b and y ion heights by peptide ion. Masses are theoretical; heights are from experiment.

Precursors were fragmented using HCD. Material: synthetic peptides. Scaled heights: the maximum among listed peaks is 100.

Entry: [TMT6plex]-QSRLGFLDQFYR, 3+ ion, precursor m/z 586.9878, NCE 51
(120.081 100) "F immonium"
(175.119 38) "y1"
(301.185 5) "b3++"
(338.182 7) "y2"
(358.229 23) "b1"
(386.237 4) "b5++"
(445.261 11) "b2"
(459.772 6) "b6++"
(485.251 4) "y3"
(516.314 3) "b7++"
(573.827 18) "b8++"
(601.362 1) "b3"
(613.309 17) "y4"
(728.336 6) "y5"
(771.467 1) "b5"
(841.420 3) "y6"
(918.536 4) "b6"
(1045.510 4) "y8"
(1146.647 2) "b8"
(1158.594 2) "y9"

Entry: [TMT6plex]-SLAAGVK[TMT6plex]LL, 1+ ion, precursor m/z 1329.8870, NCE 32
(501.323 15) "b3"
(572.361 26) "b4"
(602.444 44) "y3"
(629.382 12) "b5"
(701.512 17) "y4"
(728.450 37) "b6"
(758.534 24) "y5"
(829.571 28) "y6"
(900.608 17) "y7"
(1085.708 100) "b7"
(1198.792 64) "b8"

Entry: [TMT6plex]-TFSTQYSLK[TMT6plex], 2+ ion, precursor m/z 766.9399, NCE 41
(331.218 82) "b1"
(376.276 100) "y1"
(478.286 39) "b2"
(489.360 35) "y2"
(565.318 50) "b3"
(576.392 48) "y3"
(666.366 31) "b4"
(739.455 33) "y4"
(794.425 54) "b5"
(867.514 16) "y5"
(957.488 24) "b6"
(968.561 11) "y6"
(1044.520 21) "b7"
(1055.593 12) "y7"
(1157.604 4) "b8"
(1202.662 11) "y8"

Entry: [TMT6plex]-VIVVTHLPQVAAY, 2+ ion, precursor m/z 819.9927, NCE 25
(182.081 1) "y1"
(253.118 2) "y2"
(329.239 7) "b1"
(423.224 3) "y4"
(439.787 15) "b6++"
(442.323 5) "b2"
(496.329 27) "b7++"
(541.391 5) "b3"
(544.855 4) "b8++"
(608.884 52) "b9++"
(640.460 9) "b4"
(648.335 59) "y6"
(658.419 86) "b10++"
(693.937 100) "b11++"
(729.456 91) "b12++"
(741.507 10) "b5"
(761.419 6) "y7"
(878.566 20) "b6"
(898.478 1) "y8"
(991.650 42) "b7"
(999.526 1) "y9"

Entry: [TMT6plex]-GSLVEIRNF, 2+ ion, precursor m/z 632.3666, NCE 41
(166.086 4) "y1"
(280.129 5) "y2"
(287.192 8) "b1"
(374.224 24) "b2"
(436.230 8) "y3"
(487.308 73) "b3"
(492.806 19) "b7++"
(549.314 53) "y4"
(549.827 5) "b8++"
(586.376 70) "b4"
(678.357 4) "y5"
(715.419 100) "b5"
(777.425 5) "y6"
(828.503 12) "b6"
(890.509 4) "y7"
(977.541 4) "y8"

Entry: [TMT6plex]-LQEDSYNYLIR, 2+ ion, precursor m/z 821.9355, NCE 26
(175.119 55) "y1"
(288.203 6) "y2"
(343.254 54) "b1"
(401.287 5) "y3"
(471.313 19) "b2"
(564.350 6) "y4"
(600.355 24) "b3"
(678.393 3) "y5"
(715.382 100) "b4"
(802.414 14) "b5"
(841.457 8) "y6"
(928.489 97) "y7"
(965.478 13) "b6"
(1043.516 27) "y8"
(1079.521 40) "b7"
(1172.558 24) "y9"
(1242.584 30) "b8"
(1300.617 49) "y10"
(1355.668 34) "b9"
(1468.752 32) "b10"

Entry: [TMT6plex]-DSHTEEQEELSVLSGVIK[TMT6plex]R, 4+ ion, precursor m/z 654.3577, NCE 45
(175.119 57) "y1"
(285.148 100) "b3++"
(335.672 80) "b4++"
(345.197 71) "b1"
(400.193 47) "b5++"
(401.279 11) "y5++"
(432.229 100) "b2"
(444.795 22) "y6++"
(464.714 39) "b6++"
(501.337 32) "y7++"
(528.743 21) "b7++"
(532.377 7) "y2"
(550.871 21) "y8++"
(569.288 78) "b3"
(593.265 13) "b8++"
(594.387 59) "y9++"
(645.461 11) "y3"
(650.929 33) "y10++"
(657.786 7) "b9++"
(670.336 20) "b4"
(715.451 30) "y11++"
(779.972 13) "y12++"
(799.378 27) "b5"
(801.551 17) "y5"
(888.583 53) "y6"
(928.421 20) "b6"
(1001.667 50) "y7"
(1100.735 17) "y8"
(1187.767 30) "y9"
(1300.851 7) "y10"

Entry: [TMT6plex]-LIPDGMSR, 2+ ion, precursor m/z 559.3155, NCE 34
(175.119 22) "y1"
(262.151 2) "y2"
(343.254 44) "b1"
(450.213 100) "y4"
(456.338 49) "b2"
(565.240 2) "y5"
(662.293 32) "y6"
(668.418 54) "b4"
(725.440 14) "b5"
(775.377 14) "y7"
(856.480 9) "b6"
(943.512 5) "b7"

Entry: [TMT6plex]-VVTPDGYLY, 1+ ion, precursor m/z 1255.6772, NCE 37
(295.165 2) "y2"
(329.239 100) "b1"
(428.307 87) "b2"
(529.355 51) "b3"
(727.330 3) "y6"
(741.434 25) "b5"
(798.456 13) "b6"
(961.519 9) "b7"
(1074.603 2) "b8"

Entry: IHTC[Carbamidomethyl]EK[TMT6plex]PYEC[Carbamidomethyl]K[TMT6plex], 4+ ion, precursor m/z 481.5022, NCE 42
(251.150 100) "b2"
(268.657 9) "y2++"
(321.139 3) "b5++"
(333.515 1) "b6+++"
(352.198 18) "b3"
(376.276 91) "y1"
(420.220 14) "b8+++"
(463.236 3) "y5++"
(499.768 41) "b6++"
(512.229 12) "b4"
(536.306 94) "y2"
(548.295 2) "b7++"
(641.271 4) "b5"
(665.349 30) "y3"
(828.412 11) "y4"
(925.465 4) "y5"

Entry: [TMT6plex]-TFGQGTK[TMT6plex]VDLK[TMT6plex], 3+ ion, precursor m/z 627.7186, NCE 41
(331.218 44) "b1"
(376.276 43) "y1"
(478.286 17) "b2"
(489.360 100) "y2"
(530.860 8) "y5++"
(535.308 14) "b3"
(581.384 4) "y6++"
(589.850 17) "b7++"
(604.387 36) "y3"
(609.895 11) "y7++"
(639.385 8) "b8++"
(663.366 21) "b4"
(673.924 5) "y8++"
(696.898 61) "b9++"
(702.435 18) "y9++"
(703.455 21) "y4"
(720.388 11) "b5"
(753.440 3) "b10++"
(775.969 20) "y10++"
(821.435 11) "b6"
(1060.713 4) "y5"
(1178.693 2) "b7"
(1392.789 4) "b9"

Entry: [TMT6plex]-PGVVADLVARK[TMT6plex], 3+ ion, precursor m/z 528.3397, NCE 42
(266.692 1) "y2++"
(302.211 4) "y3++"
(327.223 2) "b1"
(351.745 4) "y4++"
(376.276 37) "y1"
(384.244 13) "b2"
(408.287 100) "y5++"
(465.800 3) "y6++"
(483.313 37) "b3"
(501.319 4) "y7++"
(532.377 1) "y2"
(550.853 6) "y8++"
(582.381 20) "b4"
(600.387 4) "y9++"
(603.414 3) "y3"
(604.372 3) "b10++"
(628.898 8) "y10++"
(653.418 8) "b5"
(702.482 2) "y4"
(768.445 60) "b6"
(815.566 8) "y5"
(881.529 11) "b7"
(930.593 5) "y6"
(980.598 2) "b8"
(1001.630 10) "y7"
(1051.635 2) "b9"
(1100.699 10) "y8"
(1256.789 5) "y10"